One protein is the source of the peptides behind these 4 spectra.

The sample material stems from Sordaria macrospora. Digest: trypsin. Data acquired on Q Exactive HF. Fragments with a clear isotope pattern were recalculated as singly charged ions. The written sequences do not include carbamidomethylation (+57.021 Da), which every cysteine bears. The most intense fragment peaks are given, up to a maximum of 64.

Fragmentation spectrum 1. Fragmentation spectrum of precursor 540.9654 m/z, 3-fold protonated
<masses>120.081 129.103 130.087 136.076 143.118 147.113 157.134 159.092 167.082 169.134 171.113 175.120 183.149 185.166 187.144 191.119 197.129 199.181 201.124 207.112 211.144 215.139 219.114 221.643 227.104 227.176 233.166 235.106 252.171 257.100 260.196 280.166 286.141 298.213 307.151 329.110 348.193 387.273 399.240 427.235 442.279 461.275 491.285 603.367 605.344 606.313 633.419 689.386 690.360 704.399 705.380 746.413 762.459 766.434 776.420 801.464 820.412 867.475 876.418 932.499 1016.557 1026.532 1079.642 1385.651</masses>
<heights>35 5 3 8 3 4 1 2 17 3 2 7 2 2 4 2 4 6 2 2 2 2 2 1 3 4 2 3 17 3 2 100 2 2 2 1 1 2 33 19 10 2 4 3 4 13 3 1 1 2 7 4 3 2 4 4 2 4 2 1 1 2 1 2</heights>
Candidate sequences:
* LLAYLGDVAVN(deam)GSSIK (0.98)
What each peak is:
129.103 → y1-H2O
130.087 → y1-NH3
136.076 → Y immonium
147.113 → y1
199.181 → a2
227.176 → b2
260.196 → y2
298.213 → b3
461.275 → b4
491.285 → y5
606.313 → y6
705.380 → y7
746.413 → b7
776.420 → y8

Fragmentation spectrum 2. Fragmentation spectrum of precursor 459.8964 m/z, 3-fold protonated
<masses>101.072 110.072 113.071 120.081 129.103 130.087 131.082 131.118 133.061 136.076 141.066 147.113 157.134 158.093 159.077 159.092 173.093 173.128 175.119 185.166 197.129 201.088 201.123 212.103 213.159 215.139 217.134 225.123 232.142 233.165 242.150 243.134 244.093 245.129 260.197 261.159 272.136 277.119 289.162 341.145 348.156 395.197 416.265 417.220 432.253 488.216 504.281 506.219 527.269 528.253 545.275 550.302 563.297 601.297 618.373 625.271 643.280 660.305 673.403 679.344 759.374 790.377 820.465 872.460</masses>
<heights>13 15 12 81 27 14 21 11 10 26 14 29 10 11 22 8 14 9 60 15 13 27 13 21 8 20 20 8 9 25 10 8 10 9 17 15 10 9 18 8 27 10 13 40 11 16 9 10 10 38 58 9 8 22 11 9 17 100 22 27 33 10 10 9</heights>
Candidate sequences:
* GTAEFLVDQQNR (0.99)
What each peak is:
101.072 → Q immonium
120.081 → F immonium
131.082 → a2
141.066 → b2-H2O
158.093 → y1-NH3
159.077 → b2
173.093 → int TA
175.119 → y1
185.166 → int LV-CO
201.088 → int AE
212.103 → b3-H2O
213.159 → int LV
233.165 → int FL-CO
244.093 → int DQ
261.159 → int FL
272.136 → y2-NH3
277.119 → int EF
289.162 → y2
341.145 → b4-H2O
348.156 → int AEF
417.220 → y3
488.216 → b5-H2O
527.269 → y4-H2O
528.253 → y4-NH3
545.275 → y4
601.297 → b6-H2O
643.280 → y5-NH3
660.305 → y5
759.374 → y6
872.460 → y7

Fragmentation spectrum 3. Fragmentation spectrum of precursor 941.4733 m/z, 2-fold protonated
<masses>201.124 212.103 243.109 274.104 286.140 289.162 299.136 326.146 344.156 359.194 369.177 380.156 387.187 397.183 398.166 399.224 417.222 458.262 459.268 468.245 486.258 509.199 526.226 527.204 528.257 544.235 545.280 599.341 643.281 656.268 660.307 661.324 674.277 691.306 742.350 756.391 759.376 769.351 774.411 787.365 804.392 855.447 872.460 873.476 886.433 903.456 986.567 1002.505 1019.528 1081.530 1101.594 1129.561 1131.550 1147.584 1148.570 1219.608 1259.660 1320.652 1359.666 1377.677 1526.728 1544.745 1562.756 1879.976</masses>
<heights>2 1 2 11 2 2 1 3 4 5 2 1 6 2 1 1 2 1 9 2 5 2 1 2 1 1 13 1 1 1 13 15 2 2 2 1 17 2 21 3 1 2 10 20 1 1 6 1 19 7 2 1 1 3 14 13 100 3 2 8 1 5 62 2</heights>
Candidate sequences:
* YRNAGTAEFLVDQQNR (0.99)
What each peak is:
243.109 → int QN
289.162 → y2
344.156 → int NAGT
417.222 → y3
528.257 → y4-NH3
545.280 → y4
643.281 → y5-NH3
660.307 → y5
742.350 → y6-NH3
759.376 → y6
872.460 → y7
1002.505 → y8-NH3
1019.528 → y8
1131.550 → y9-NH3
1148.570 → y9
1219.608 → y10
1320.652 → y11
1359.666 → y12-H2O
1377.677 → y12
1544.745 → y14-H2O
1562.756 → y14

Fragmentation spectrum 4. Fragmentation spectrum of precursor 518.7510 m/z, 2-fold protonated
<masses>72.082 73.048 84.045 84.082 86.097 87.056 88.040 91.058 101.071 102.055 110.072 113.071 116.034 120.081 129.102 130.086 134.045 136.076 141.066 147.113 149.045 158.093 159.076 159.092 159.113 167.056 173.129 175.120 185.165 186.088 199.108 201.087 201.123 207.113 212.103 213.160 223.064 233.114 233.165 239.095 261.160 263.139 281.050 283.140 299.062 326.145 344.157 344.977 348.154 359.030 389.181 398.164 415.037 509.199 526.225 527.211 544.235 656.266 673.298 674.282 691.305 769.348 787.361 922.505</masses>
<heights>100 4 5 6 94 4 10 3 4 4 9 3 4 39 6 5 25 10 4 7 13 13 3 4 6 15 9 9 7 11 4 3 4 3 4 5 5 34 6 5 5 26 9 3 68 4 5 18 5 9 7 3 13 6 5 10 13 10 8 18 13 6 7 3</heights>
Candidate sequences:
* NAGTAEFLVD (0.99)
What each peak is:
72.082 → V immonium
84.045 → E-H2O immonium
86.097 → L/I immonium
87.056 → a1
88.040 → D immonium
102.055 → E immonium
116.034 → y1-H2O
120.081 → F immonium
134.045 → y1
141.066 → int GT-H2O
158.093 → a2
159.076 → int GT
185.165 → int LV-CO
186.088 → b2
201.087 → int AE
213.160 → int LV
233.114 → y2
233.165 → int FL-CO
261.160 → int FL
326.145 → b4-H2O
344.157 → b4
348.154 → int AEF
398.164 → b5-NH3
526.225 → b6-H2O
527.211 → b6-NH3
544.235 → b6
673.298 → b7-H2O
674.282 → b7-NH3
691.305 → b7
787.361 → b8-NH3

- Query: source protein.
  Pyruvate carboxylase (SMACR_05967, A0A8S8ZUM7).

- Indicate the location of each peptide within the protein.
  YRNAGTAEFLVDQQNR (291-306), NAGTAEFLVD (293-302), GTAEFLVDQQNR (295-306), LLAYLGDVAVNGSSIK (464-479).

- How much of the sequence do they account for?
  In residues: 32 of 1153, or 3%.